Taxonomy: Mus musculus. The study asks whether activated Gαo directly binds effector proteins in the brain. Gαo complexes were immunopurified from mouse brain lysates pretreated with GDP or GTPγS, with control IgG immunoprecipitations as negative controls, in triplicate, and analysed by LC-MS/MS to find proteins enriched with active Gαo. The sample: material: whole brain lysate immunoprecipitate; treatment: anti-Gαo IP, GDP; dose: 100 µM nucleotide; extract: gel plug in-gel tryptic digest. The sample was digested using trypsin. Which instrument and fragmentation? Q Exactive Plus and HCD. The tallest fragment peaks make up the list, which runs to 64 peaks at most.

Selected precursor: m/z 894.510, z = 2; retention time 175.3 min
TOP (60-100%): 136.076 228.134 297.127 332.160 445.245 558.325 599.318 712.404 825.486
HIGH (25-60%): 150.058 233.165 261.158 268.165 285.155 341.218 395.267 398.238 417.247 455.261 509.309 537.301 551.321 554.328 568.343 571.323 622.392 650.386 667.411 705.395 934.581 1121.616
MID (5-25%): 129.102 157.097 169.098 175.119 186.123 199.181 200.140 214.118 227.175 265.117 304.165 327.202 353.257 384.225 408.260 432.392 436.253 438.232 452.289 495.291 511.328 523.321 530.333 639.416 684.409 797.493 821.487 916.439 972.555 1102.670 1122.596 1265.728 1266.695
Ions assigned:
  150.06 y1
  297.13 y2
  1121.62 y10
  157.10 b2
  228.13 b3
  327.20 b4
  554.33 b6
  667.41 b7
  821.49 b9
  934.58 b10
  1102.67 b12
  1265.73 b13
  537.30 b6-NH3
  650.39 b7-NH3
  129.10 a2
  200.14 a3
  639.42 a7
  268.17 internal IPG
  285.16 internal AVN
  332.16 internal PAY
  341.22 internal NLI
  384.23 internal VAVN
  398.24 internal AVNL
  436.25 internal PGLPA
  445.25 internal LPAY
  558.33 internal PAYIL
  599.32 internal PGLPAY
  705.40 internal PAYILF
  136.08 Imm-Y
Rank 1: GVAVNLIPGLPAYILFM (prob. 99%)
Chemical formula: C87H138N18O20S
Backbone bonds with an ion: 11 of 16
From protein: Unconventional myosin-Va (Myo5a, Q99104)
Order not shown by the fragments: G1-V2, N5-L6, P8-G9, P11-A12